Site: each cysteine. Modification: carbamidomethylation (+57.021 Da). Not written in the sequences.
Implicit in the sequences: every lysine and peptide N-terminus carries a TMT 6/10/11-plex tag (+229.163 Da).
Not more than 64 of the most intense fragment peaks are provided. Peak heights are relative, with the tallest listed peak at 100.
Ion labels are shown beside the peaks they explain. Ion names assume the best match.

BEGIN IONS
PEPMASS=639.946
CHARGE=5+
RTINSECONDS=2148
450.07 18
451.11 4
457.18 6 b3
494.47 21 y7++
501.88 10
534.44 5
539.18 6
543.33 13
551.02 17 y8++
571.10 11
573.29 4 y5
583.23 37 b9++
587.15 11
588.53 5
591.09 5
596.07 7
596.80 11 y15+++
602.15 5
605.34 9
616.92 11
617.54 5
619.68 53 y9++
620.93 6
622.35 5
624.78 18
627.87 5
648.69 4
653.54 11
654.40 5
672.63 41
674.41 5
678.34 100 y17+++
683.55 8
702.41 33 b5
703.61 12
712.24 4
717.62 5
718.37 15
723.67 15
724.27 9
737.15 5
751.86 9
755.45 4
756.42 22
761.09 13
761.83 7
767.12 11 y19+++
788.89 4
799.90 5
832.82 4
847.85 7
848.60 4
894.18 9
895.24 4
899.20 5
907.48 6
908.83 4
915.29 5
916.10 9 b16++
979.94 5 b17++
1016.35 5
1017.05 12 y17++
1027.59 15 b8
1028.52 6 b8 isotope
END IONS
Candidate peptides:
#1 GVAMNPVEHPFGGGNHQHIGKPSTIR	0.99
Modified residues: only the fixed ones
Matched intensity: 45%
Bond coverage: 11 of 25
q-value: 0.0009
Neutral mass: 3194.694 Da

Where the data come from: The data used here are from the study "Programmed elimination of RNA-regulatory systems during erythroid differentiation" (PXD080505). Species listed for the study: Homo sapiens and Mus musculus. Recorded for this sample: material: sorted blood reticulocytes; method: TMT multiplexed, SPS-MS3 with FAIMS; fraction: BPRP fraction 12. The peptides result from digestion with trypsin. Fragmentation: CID. Expect fragment mass errors of up to 0.5 m/z.